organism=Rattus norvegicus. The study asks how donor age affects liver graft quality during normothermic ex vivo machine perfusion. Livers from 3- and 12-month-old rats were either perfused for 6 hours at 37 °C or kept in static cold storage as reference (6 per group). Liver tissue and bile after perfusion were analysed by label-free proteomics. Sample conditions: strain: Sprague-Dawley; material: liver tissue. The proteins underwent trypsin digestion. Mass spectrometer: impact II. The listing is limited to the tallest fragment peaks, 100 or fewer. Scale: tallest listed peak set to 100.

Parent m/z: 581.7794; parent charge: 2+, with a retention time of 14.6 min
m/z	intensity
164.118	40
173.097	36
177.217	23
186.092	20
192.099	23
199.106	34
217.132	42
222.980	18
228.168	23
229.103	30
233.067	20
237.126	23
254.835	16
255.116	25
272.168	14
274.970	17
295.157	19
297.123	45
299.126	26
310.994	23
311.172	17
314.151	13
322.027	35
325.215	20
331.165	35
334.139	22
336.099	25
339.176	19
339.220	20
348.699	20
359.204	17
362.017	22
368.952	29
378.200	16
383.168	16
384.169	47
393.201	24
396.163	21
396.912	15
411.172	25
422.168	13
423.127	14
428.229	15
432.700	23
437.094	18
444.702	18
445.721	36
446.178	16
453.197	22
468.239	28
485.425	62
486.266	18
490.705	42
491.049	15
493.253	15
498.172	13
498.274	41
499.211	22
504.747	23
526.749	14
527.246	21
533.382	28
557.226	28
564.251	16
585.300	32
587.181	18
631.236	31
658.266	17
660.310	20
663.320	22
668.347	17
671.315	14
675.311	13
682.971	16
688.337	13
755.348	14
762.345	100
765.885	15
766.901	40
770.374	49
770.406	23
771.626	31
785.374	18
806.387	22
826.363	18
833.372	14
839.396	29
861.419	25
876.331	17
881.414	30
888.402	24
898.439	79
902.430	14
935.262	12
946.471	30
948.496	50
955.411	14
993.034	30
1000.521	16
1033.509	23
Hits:
#1 YTQGQSPEPR - 75%
Observed mass: 1161.544 Da
Peak annotations: 762.345 [b7]; 898.439 [y8]; 770.374 [y7]; 498.274 [y4]; 585.300 [y5]; 881.414 [y8-17]; 237.126 [a2]; 272.168 [y2]